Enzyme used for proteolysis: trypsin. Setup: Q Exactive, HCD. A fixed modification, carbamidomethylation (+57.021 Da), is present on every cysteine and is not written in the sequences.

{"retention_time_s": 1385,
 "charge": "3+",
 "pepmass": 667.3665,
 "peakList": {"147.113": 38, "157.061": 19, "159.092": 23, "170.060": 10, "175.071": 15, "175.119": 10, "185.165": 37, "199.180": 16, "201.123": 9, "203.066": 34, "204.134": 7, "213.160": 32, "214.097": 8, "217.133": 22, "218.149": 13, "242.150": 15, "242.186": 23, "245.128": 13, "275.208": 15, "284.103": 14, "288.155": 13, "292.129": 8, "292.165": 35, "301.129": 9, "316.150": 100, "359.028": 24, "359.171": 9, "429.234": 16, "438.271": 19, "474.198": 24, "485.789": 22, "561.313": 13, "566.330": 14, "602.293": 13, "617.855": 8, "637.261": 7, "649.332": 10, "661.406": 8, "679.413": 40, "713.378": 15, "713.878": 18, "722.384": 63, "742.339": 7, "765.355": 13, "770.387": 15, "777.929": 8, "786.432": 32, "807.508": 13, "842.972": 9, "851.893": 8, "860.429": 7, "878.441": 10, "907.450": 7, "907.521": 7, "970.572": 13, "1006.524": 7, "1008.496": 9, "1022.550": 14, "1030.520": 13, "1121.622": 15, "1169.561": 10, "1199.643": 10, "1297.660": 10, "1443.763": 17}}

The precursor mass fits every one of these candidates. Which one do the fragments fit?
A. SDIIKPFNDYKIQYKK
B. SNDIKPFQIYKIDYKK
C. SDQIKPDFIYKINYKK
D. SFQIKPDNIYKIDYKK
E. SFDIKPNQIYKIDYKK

Choose A, SDIIKPFNDYKIQYKK. b and y ions that find a matching peak: 17 for A, 3 for B, 4 for C, 3 for D and 3 for E.

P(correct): 99%
Fragment assignments:
- y1, 147.113
- a2, 175.071
- b2, 203.066
- int(PF-CO), 217.133
- int(IQ), 242.150
- int(IK), 242.186
- int(PF), 245.128
- y2, 275.208
- a3, 288.155
- int(QY), 292.129
- int(YK), 292.165
- b3, 316.150
- int(PFN), 359.171
- b4, 429.234
- y3, 438.271
- int(PFND), 474.198
- y7^2, 485.789
- y4, 566.330
- int(PFNDY), 637.261
- y5, 679.413
- y11-H2O^2, 713.378
- y11-NH3^2, 713.878
- y11^2, 722.384
- int(PFNDYK), 765.355
- y12^2, 786.432
- y6, 807.508
- y13^2, 842.972
- y7, 970.572
- b9, 1030.520
- y9, 1199.643
- y11, 1443.763